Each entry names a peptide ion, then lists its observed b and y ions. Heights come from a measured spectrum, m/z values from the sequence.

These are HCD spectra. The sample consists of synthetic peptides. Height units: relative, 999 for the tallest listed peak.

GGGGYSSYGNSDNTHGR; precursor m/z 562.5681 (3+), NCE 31
115.050 115 b2
172.072 151 b3
175.119 66 y1
229.093 212 b4
232.140 195 y2
369.199 143 y3
392.156 91 b5
450.700 91 y8^2
479.210 374 y9^2
560.742 655 y10^2
584.290 174 y5
604.258 530 y11^2
647.774 999 y12^2
729.284 250 b8
729.306 250 y13^2
757.816 166 y14^2
786.327 331 y15^2
786.349 331 y7
900.392 119 y8
957.413 247 y9

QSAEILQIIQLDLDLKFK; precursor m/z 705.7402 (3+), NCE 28
147.113 57 y1
216.098 108 b2
287.135 47 b3
294.181 129 y2
325.697 6 y5^2
382.239 47 y6^2
416.178 52 b4
422.276 82 y3
439.753 39 y7^2
496.295 71 y8^2
529.262 66 b5
535.360 107 y4
560.324 114 y9^2
616.866 232 y10^2
642.346 69 b6
650.387 111 y5
673.408 257 y11^2
737.437 407 y12^2
763.471 172 y6
770.404 185 b7
793.979 999 y13^2
850.521 458 y14^2
878.498 380 y7
883.488 143 b8
915.043 185 y15^2
950.561 226 y16^2
985.054 8 b17^2
991.582 413 y8
994.077 137 y17^2
996.572 24 b9
1119.641 486 y9
1232.725 275 y10
1345.809 110 y11
1473.868 8 y12

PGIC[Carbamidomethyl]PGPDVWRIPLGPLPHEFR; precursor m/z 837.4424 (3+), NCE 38
155.081 999 b2
175.119 321 y1
226.119 31 y3^2
268.166 477 b3
322.187 296 y2
343.174 32 y5^2
428.196 175 b4
451.230 42 y3
685.342 216 y5
716.415 26 y12^2
809.454 58 y13^2
858.988 349 y14^2
895.478 64 y7
916.502 79 y15^2
952.500 132 y8
965.028 133 y16^2
993.539 204 y17^2
1042.065 818 y18^2
1065.584 46 y9
1122.081 193 y19^2
1162.637 344 y10
1178.623 33 y20^2
1207.134 94 y21^2
1275.721 86 y11

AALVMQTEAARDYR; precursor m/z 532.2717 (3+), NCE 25
143.081 88 b2
175.119 5 y1
256.166 223 b3
338.182 229 y2
340.677 2 y5^2
355.234 58 b4
376.196 9 y6^2
440.717 10 y7^2
453.209 3 y3
486.274 9 b5
491.241 58 y8^2
555.270 166 y9^2
614.333 3 b6
620.791 999 y10^2
629.316 1 b12^2
670.325 670 y11^2
726.867 375 y12^2
762.385 43 y13^2
981.475 1 y8

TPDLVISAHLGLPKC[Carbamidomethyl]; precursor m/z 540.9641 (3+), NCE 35
179.048 732 y1
199.108 191 b2
307.143 136 y2
314.135 295 b3
344.197 16 y6^2
404.196 999 y3
412.726 122 y7^2
427.219 129 b4
448.245 40 y8^2
467.753 56 b9^2
491.761 113 y9^2
517.280 64 y4
526.287 96 b5
548.303 162 y10^2
552.806 24 b11^2
574.302 292 y5
597.837 102 y11^2
609.348 14 b12^2
639.371 18 b6
654.379 61 y12^2
687.386 206 y6
711.892 45 y13^2
797.440 19 b8
824.445 105 y7
895.482 58 y8
934.499 32 b9
982.514 280 y9
1095.598 143 y10
1194.666 39 y11

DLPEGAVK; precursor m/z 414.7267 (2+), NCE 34
147.113 264 y1
229.118 109 b2
246.181 148 y2
300.671 680 y6^2
317.218 56 y3
326.171 4 b3
374.240 465 y4
503.282 378 y5
600.335 999 y6

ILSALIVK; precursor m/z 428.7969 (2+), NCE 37
147.113 771 y1
227.175 426 b2
246.181 765 y2
314.207 23 b3
359.265 343 y3
385.245 999 b4
472.349 133 y4
498.329 88 b5
543.386 77 y5
630.419 487 y6

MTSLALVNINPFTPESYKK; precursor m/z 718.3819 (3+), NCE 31
147.113 100 y1
233.095 503 b2
275.208 70 y2
320.127 131 b3
376.203 57 y6^2
426.727 33 y7^2
433.212 53 b4
438.271 38 y3
504.249 121 b5
525.303 97 y4
548.787 313 y9^2
605.809 144 y10^2
617.333 132 b6
654.346 53 y5
662.351 36 y11^2
716.401 81 b7
719.372 419 y12^2
751.398 736 y6
768.906 175 y13^2
825.448 187 y14^2
830.444 140 b8
852.446 400 y7
860.967 228 y15^2
917.509 82 y16^2
943.528 58 b9
961.025 221 y17^2
999.515 128 y8
1011.549 104 y18^2
1096.567 999 y9
1210.610 507 y10
1323.694 102 y11
1437.737 218 y12
1536.806 73 y13

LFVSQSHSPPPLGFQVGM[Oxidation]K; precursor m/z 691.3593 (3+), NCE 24
147.113 24 y1
261.160 687 b2
294.148 15 y2
351.170 86 y3
360.228 100 b3
363.186 28 y6^2
391.697 25 y7^2
443.725 52 b8^2
447.260 24 b4
450.238 69 y4
492.251 194 b9^2
496.765 50 y9^2
540.777 304 b10^2
545.292 249 y10^2
575.319 41 b5
578.297 70 y5
589.304 112 b11^2
593.818 294 y11^2
637.334 37 y12^2
645.846 70 b12^2
662.351 12 b6
674.356 67 b13^2
705.864 26 y13^2
725.365 84 y6
747.891 15 b14^2
749.380 73 y14^2
782.387 383 y7
799.410 23 b7
811.920 31 b15^2
813.409 60 y15^2
856.925 513 y16^2
861.454 21 b16^2
886.442 170 b8
895.471 140 y8
906.459 999 y17^2
979.993 171 y18^2
983.495 50 b9
992.523 346 y9
1080.547 10 b10
1089.576 105 y10
1186.629 116 y11
1273.661 22 y12
1290.684 13 b12
1347.706 16 b13

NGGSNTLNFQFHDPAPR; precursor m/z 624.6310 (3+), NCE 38
172.072 118 b2
175.119 49 y1
229.093 31 b3
272.172 60 y2
316.125 19 b4
343.209 8 y3
346.677 27 y6^2
420.212 18 y7^2
440.262 999 y4
484.241 6 y8^2
555.289 53 y5
557.775 20 y9^2
614.797 37 y10^2
671.339 17 y11^2
692.347 81 y6
721.862 9 y12^2
822.400 6 y14^2
839.416 113 y7
849.387 6 b16^2
967.474 55 y8
1114.543 46 y9
1228.586 47 y10
1341.670 8 y11

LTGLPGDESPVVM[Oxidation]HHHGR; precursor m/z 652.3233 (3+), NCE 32
175.119 111 y1
215.139 205 b2
232.140 110 y2
272.160 352 b3
369.199 157 y3
385.245 96 b4
445.214 34 y7^2
506.258 143 y4
543.275 134 y9^2
586.791 90 y10^2
643.317 169 y5
651.312 100 y11^2
737.336 144 y13^2
785.863 999 y14^2
790.353 64 y6
870.915 35 y16^2
889.421 63 y7
921.439 29 y17^2
1085.542 125 y9
1172.574 40 y10

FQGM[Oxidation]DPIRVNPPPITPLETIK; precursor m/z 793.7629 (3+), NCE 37
147.113 999 y1
260.197 575 y2
276.134 230 b2
333.156 98 b3
361.245 608 y3
490.287 319 y4
554.834 119 y10^2
636.314 453 b11^2
684.840 250 b12^2
692.271 234 b6
700.424 837 y6
789.909 117 b14^2
801.472 420 y7
840.432 133 b15^2
844.509 613 y15^2
1011.608 221 y9
1060.546 98 b19^2
1108.661 428 y10
1174.567 153 b10
1271.620 200 b11